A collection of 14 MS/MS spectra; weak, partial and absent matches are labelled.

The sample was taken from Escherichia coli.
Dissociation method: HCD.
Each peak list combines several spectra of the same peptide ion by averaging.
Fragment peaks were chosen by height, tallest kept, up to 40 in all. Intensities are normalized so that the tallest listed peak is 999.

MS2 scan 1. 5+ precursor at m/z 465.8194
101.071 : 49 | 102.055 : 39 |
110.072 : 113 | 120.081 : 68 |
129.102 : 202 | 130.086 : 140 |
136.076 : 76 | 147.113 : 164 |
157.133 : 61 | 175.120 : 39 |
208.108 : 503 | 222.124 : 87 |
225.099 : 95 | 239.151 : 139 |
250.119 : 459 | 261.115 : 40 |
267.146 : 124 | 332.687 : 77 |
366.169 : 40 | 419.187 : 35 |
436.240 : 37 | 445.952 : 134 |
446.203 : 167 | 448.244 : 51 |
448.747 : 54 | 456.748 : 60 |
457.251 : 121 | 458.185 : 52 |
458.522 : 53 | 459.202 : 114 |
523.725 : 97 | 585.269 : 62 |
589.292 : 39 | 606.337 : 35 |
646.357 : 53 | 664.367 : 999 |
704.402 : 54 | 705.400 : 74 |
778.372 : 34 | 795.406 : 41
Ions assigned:
147.113: y1
585.269: y4
795.406: y6
366.169: b6(2+)
459.202: b8(2+)
523.725: b9(2+)
129.102: y1-18
130.086: y1-17
778.372: y6-17
101.071: immonium Q
102.055: immonium E
110.072: immonium H
136.076: immonium Y
Peptide: RHGHNEADEPSATQPLM[Oxidation]YQK
Confidence in the match: 90%

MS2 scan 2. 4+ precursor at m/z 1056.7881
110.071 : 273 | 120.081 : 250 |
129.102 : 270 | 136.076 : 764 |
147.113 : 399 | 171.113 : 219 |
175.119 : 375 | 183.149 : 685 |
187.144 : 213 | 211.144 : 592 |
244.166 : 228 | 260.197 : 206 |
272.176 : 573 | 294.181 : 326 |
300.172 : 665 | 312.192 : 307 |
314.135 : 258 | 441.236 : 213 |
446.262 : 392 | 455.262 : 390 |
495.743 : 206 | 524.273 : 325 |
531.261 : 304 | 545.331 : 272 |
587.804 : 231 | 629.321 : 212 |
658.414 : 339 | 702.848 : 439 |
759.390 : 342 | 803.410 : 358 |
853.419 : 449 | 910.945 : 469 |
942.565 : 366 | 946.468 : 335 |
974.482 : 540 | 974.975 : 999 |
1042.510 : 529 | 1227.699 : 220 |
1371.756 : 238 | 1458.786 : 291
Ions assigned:
147.113: y1
260.197: y2
446.262: y4
545.331: y5
658.414: y6
942.565: y9
1227.699: y12
1371.756: y14
1458.786: y15
853.419: b7
495.743: b8(2+)
531.261: b9(2+)
587.804: b10(2+)
702.848: b12(2+)
759.390: b13(2+)
910.945: b16(2+)
946.468: b17(2+)
974.975: b18(2+)
129.102: y1-18
629.321: b11-18(2+)
171.113: internal LG
183.149: internal PI-28
211.144: internal PI
294.181: internal PIT-18
312.192: internal PIT
441.236: internal PITE
110.071: immonium H
136.076: immonium Y
Peptide: RISEETHHALTELSTN[Deamidated]AGYPITETLSGSGDLGQVLVDAIK
Confidence in the match: 90%

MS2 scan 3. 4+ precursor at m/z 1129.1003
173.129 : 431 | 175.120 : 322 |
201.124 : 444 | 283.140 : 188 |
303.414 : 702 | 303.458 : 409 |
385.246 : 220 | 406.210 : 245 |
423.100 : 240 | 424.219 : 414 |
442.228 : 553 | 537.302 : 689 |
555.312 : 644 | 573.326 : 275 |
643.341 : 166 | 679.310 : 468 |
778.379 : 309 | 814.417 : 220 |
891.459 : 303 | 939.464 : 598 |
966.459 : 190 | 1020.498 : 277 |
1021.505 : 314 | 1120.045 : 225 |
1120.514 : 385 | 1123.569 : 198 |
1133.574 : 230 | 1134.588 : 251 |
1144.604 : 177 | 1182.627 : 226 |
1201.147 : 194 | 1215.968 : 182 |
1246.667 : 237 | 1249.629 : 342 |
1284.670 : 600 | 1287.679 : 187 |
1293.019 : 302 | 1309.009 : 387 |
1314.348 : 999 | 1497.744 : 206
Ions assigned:
175.120: y1
555.312: y5
814.417: y8
1284.670: y12
1314.348: y36(3+)
201.124: b2
573.326: b6
442.228: b5-18
173.129: a2
Peptide: SLASTLPVTTPILLIHNGM[Oxidation]GTIEELQNIQQPLLM[Oxidation]GTTTHAAR
Confidence in the match: 60%

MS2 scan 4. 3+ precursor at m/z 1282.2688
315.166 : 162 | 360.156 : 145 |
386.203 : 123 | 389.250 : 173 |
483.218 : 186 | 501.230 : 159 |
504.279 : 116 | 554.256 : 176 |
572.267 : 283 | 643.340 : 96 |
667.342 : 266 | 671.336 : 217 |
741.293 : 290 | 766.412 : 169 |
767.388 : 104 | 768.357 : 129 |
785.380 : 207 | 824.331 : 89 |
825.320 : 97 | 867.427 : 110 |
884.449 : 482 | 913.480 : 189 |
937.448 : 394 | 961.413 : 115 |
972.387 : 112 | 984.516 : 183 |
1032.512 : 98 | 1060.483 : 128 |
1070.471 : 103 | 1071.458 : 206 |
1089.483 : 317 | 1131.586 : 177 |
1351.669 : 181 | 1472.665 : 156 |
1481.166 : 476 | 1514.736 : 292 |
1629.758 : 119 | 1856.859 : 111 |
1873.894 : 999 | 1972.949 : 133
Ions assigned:
389.250: y3
504.279: y4
667.342: y5
766.412: y6
913.480: y7
984.516: y8
1131.586: y9
1351.669: y11
1514.736: y12
1629.758: y13
1873.894: y15
937.448: y15(2+)
1972.949: y16
315.166: b4
386.203: b5
501.230: b6
572.267: b7
671.336: b8
785.380: b9
884.449: b10
1856.859: y15-17
1472.665: y25-17(2+)
483.218: b6-18
554.256: b7-18
768.357: b9-17
867.427: b10-17
643.340: a8
360.156: internal PFD
Peptide: SGVAADAVNVPGGWNNDTFVPFDYGYFAFVYDKNK
Confidence in the match: 99%

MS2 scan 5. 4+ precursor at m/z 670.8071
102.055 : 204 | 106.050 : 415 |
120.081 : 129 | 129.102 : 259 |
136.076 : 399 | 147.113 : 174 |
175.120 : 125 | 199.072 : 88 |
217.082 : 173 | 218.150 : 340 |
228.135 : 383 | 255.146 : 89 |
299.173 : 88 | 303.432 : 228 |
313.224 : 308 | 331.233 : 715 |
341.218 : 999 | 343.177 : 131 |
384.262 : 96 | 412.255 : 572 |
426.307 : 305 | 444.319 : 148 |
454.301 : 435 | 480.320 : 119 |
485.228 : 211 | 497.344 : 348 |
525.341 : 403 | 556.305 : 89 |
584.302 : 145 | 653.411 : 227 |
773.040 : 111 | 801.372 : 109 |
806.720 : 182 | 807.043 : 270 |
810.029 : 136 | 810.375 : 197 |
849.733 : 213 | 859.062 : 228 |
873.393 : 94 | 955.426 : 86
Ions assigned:
106.050: y1
873.393: y14(2+)
485.228: b4
584.302: b5
343.177: b6(2+)
859.062: b21(3+)
217.082: y2-18
556.305: a5
102.055: immonium E
120.081: immonium F
136.076: immonium Y
Peptide: RPAC[Carbamidomethyl]VTSYSC[Carbamidomethyl]RPVYFRPSC[Carbamidomethyl]TES
Confidence in the match: 60%

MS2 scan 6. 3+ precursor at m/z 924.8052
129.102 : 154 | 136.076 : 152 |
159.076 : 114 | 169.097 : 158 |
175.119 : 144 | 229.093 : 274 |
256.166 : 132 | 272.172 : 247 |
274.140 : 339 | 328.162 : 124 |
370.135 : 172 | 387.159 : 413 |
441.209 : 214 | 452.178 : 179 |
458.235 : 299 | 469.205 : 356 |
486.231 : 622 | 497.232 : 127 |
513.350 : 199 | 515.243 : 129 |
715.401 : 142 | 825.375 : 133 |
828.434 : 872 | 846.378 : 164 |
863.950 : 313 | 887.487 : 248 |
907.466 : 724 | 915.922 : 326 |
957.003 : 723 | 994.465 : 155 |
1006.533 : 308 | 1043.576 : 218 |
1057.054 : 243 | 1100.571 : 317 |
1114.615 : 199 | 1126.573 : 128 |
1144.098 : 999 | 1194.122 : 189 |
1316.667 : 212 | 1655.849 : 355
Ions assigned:
175.119: y1
272.172: y2
513.350: y4
715.401: y6
887.487: y8
1043.576: y10
1114.615: y11
1316.667: y13
1655.849: y16
828.434: y16(2+)
863.950: y17(2+)
907.466: y18(2+)
957.003: y19(2+)
1006.533: y20(2+)
1057.054: y21(2+)
1100.571: y22(2+)
1144.098: y23(2+)
159.076: b2
387.159: b4
486.231: b5
370.135: b4-17
469.205: b5-17
458.235: a5
169.097: internal AP
229.093: internal NN
274.140: internal VSS
328.162: internal NNV
Peptide: SANNVSSTVVSAPELSDAGVTASDKLPR
Confidence in the match: 99%

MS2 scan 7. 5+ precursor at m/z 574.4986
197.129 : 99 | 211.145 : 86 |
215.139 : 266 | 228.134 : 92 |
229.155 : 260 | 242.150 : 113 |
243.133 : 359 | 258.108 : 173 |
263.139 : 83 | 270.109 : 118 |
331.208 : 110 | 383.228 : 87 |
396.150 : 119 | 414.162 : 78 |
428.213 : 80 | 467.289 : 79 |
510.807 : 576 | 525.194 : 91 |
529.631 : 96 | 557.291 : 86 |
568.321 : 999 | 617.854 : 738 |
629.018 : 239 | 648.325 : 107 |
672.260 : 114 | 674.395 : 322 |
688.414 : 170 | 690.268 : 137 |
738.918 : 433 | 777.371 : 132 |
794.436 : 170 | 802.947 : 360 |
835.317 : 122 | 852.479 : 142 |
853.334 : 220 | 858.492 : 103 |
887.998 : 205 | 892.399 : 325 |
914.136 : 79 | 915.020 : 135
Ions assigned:
467.289: y8(2+)
510.807: y9(2+)
568.321: y10(2+)
617.854: y11(2+)
674.395: y12(2+)
738.918: y13(2+)
802.947: y14(2+)
852.479: y15(2+)
887.998: y16(2+)
414.162: b5
690.268: b7
853.334: b8
794.436: y14-17(2+)
396.150: b5-18
525.194: b6-18
672.260: b7-18
835.317: b8-18
211.145: internal IP
215.139: internal EL-28
228.134: internal VQ
242.150: internal LQ
243.133: internal EL
258.108: internal QE
270.109: internal PGD
428.213: internal AVQE
Peptide: SGPGDEFYLQAVQELVDSALAHRIPR
Confidence in the match: 90%

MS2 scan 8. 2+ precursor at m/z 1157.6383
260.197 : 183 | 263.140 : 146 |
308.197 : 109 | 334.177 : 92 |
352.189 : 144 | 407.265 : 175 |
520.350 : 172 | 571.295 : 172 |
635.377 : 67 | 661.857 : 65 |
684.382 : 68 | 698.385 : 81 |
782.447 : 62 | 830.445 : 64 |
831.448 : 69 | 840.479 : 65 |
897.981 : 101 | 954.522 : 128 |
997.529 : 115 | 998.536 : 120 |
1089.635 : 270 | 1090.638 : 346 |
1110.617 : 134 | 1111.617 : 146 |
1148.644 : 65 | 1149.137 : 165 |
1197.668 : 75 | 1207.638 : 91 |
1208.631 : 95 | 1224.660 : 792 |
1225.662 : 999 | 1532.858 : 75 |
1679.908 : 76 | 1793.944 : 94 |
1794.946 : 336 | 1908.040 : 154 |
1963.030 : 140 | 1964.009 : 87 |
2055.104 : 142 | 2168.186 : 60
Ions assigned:
260.197: y2
407.265: y3
520.350: y4
635.377: y5
782.447: y6
1089.635: y9
698.385: b6
997.529: b9
1110.617: b10
1225.662: b11
661.857: b12(2+)
1532.858: b14
1679.908: b15
840.479: b15(2+)
1794.946: b16
897.981: b16(2+)
1908.040: b17
954.522: b17(2+)
2055.104: b18
2168.186: b19
1207.638: b11-18
1208.631: b11-17
831.448: b15-18(2+)
1197.668: a11
1148.644: p-18(2+)
1149.137: p-17(2+)
308.197: internal PPL
998.536: b9 13C
1090.638: y9 13C
1111.617: b10 13C
Peptide: RLGIEEGIELN[Deamidated]PPLFDLFLK
Confidence in the match: 99%

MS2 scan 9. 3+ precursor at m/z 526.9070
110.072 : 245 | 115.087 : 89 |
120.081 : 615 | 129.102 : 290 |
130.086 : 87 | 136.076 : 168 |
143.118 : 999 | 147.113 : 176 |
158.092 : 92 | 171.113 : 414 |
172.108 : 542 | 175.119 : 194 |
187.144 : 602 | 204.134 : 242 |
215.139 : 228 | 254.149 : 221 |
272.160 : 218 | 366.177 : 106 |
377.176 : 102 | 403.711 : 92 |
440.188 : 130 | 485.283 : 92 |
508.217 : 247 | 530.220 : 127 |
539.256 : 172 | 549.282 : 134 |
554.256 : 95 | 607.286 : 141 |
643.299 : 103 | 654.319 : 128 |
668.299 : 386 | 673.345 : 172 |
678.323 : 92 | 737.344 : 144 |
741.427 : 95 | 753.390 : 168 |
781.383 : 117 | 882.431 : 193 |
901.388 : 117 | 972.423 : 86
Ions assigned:
175.119: y1
377.176: y3
508.217: y4
607.286: y5
678.323: y6
530.220: b4
643.299: b5
901.388: b7
972.423: b8
158.092: y1-17
Peptide: REN[Deamidated]ELEEAVMSDR
Confidence in the match: 99%

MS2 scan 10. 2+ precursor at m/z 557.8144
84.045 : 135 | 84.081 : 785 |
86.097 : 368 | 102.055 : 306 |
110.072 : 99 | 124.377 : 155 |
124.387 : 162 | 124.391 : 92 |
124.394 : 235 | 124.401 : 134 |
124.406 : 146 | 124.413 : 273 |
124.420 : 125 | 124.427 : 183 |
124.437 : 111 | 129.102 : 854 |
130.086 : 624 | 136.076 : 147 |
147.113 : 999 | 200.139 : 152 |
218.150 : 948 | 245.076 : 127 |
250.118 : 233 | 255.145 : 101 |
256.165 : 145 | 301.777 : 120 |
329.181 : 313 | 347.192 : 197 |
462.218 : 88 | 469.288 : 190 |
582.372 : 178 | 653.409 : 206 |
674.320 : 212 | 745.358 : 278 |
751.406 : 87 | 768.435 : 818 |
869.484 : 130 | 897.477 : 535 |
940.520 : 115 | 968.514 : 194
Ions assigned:
147.113: y1
218.150: y2
347.192: y3
462.218: y4
469.288: b4
582.372: b5
653.409: b6
768.435: b7
897.477: b8
968.514: b9
129.102: y1-18
130.086: y1-17
200.139: y2-18
329.181: y3-18
751.406: b7-17
869.484: a8
940.520: a9
245.076: internal DE
84.045: immonium E-18
84.081: immonium K-17
86.097: immonium L/I
102.055: immonium E
Peptide: RLAQLADEAK
Confidence in the match: 99%

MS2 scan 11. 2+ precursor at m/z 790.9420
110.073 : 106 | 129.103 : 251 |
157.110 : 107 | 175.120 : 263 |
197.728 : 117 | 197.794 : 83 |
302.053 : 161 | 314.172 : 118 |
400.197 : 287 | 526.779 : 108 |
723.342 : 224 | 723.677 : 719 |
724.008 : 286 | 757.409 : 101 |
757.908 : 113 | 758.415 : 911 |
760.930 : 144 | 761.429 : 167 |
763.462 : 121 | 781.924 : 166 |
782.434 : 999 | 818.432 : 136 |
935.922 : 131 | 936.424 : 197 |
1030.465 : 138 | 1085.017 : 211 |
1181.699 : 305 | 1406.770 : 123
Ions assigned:
175.120: y1
763.462: y6
1181.699: y10
400.197: b3
818.432: b7
526.779: b9(2+)
1406.770: b12
157.110: y1-18
782.434: p-17(2+)
110.073: immonium H
Peptide: RNEPAHLPHILQR
Confidence in the match: 90%

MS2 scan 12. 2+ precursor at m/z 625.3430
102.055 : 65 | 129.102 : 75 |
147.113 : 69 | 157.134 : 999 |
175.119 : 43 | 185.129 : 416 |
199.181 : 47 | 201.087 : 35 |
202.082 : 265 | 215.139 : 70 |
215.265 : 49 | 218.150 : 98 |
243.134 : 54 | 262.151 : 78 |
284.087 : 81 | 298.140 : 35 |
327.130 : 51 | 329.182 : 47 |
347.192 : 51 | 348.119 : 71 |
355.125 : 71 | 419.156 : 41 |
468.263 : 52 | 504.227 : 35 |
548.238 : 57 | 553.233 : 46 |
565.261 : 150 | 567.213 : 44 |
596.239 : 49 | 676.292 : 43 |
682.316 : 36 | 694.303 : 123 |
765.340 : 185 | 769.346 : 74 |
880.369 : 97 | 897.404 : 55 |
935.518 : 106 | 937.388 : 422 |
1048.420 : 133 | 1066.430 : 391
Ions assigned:
147.113: y1
935.518: y8
468.263: y8(2+)
202.082: b2
129.102: y1-18
298.140: b3-17
102.055: immonium E
Peptide: SNIPAELKYSK
Confidence in the match: 90%

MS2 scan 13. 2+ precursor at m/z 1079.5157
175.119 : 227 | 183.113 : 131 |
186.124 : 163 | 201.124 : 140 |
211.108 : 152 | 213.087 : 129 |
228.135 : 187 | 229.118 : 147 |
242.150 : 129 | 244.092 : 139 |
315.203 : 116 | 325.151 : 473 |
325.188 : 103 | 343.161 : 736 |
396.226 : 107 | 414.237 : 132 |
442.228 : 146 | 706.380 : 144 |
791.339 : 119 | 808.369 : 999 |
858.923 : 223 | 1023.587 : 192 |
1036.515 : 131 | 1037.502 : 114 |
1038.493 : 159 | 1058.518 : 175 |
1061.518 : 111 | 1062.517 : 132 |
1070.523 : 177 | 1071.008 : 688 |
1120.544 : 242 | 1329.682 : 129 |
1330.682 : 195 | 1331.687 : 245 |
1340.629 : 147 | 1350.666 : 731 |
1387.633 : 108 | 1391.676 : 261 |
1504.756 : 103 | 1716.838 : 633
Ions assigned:
1038.493: y9
1350.666: y12
808.369: b6
1120.544: b9
791.339: b6-17
1070.523: p-18(2+)
1071.008: p-17(2+)
Peptide: RYEMLDAIQPQMATMFRG
Confidence in the match: 60%

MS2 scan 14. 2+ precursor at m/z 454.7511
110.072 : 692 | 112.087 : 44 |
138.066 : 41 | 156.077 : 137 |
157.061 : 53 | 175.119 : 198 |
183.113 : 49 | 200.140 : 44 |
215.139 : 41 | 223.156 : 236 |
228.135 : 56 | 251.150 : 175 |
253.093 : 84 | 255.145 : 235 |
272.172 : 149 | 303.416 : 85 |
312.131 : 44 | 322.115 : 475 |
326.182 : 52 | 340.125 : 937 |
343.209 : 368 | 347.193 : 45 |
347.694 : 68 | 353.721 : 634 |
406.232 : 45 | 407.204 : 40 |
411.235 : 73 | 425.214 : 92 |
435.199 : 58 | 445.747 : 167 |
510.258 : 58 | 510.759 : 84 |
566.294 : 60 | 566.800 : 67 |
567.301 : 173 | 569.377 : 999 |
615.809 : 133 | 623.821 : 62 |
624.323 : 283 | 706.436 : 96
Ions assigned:
175.119: y1
272.172: y2
343.209: y3
569.377: y5
706.436: y6
353.721: y6(2+)
411.235: y7(2+)
340.125: b3
566.294: b5
255.145: y2-17
326.182: y3-17
322.115: b3-18
435.199: b4-18
312.131: a3
445.747: p-18(2+)
223.156: internal HI-28
251.150: internal HI
253.093: internal DH
110.072: immonium H
112.087: immonium R-17
Peptide: SDHIIAPR
Confidence in the match: 99%